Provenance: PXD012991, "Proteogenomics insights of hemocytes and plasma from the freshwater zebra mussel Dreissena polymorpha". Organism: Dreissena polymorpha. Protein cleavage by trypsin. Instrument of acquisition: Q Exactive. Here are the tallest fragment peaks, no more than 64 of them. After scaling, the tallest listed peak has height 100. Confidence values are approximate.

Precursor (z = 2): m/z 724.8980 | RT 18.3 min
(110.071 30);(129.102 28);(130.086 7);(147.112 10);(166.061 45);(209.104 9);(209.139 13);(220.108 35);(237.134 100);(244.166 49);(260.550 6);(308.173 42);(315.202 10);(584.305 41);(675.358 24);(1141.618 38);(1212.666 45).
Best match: VHASTQLKGPDAPK
Confidence: 0.99
Modifications: none | Chemical formula: C63H105N19O20 | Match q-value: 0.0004 | From protein: 6-phosphogluconate dehydrogenase, decarboxylating (DPMN_119591, A0A9D4GMA0) | Protein positions: 299-312 | Neutral mass: 1447.781 Da | Order taken from the database: S4-K8, G9-D11
Ion assignments: 147.112 y1, 244.166 y2, 315.202 y3, 584.305 y6, 1141.618 y11, 1212.666 y12, 675.358 y13++, 237.134 b2, 308.173 b3, 129.102 y1-H2O, 130.086 y1-NH3, 209.139 a2, 209.104 int. HA, 110.071 Imm-H